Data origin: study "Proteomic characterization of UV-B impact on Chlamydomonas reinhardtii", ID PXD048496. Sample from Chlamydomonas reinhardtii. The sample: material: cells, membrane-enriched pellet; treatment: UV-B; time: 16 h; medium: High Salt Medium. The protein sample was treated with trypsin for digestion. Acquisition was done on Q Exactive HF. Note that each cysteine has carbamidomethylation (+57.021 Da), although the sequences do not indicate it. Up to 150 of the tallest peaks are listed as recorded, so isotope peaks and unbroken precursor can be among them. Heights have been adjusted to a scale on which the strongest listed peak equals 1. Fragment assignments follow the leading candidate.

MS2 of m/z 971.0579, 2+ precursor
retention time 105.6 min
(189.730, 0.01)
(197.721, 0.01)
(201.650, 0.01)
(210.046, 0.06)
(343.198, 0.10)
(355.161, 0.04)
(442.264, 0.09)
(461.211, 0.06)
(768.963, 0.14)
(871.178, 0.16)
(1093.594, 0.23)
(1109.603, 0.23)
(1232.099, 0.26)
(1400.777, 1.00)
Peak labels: y9+ = 1093.594; y12+ = 1400.777; b4+ = 343.198; b5+ = 442.264
Assignment: TAVAVVPPLPIFSPELYK (60%) / none of these (40%)